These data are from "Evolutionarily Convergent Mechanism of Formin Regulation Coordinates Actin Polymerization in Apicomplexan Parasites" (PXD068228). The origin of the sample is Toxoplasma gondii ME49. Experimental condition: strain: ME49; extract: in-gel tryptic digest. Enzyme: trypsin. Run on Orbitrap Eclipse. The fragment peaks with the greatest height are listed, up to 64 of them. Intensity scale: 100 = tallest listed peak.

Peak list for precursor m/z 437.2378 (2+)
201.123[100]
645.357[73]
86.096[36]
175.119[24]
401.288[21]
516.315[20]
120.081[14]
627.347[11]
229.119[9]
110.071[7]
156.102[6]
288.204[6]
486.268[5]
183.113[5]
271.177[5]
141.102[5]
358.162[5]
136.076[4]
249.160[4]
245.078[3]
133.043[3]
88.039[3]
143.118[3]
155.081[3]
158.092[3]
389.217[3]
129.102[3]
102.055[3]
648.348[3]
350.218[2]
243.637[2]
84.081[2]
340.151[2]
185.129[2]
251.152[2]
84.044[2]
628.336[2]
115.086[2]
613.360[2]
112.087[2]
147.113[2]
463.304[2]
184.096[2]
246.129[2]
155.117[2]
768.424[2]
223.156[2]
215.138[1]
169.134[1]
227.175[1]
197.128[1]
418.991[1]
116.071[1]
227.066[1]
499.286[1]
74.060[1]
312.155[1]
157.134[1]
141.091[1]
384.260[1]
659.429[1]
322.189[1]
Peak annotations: y1+ = 175.119; y2+ = 288.204; y3+ = 401.288; y4+ = 516.315; y5+ = 645.357; b2+ = 229.119; b3+ = 358.162; y1-NH3+ = 158.092; y2-NH3+ = 271.177; y3-NH3+ = 384.260; y4-NH3+ = 499.286; y5-H2O+ = 627.347; y5-NH3+ = 628.336; b3-H2O+ = 340.151; a1+ = 88.039; a2+ = 201.123; int ED-H2O = 227.066; int LL = 227.175; int ED = 245.078; imm. E-H2O = 84.044; imm. L/I = 86.096; imm. E = 102.055; imm. R-NH3 = 112.087
Candidate peptides:
- DIEDLLR (near certain, 99%)
Mods: none | Calculated mass: 872.4603 Da | Mass error: +0.8 ppm | Cleavages seen: 5 of 6 | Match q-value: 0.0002 | Organism: Toxoplasma gondii | Neutral mass: 872.461 Da | Order not shown by the fragments: D1-I2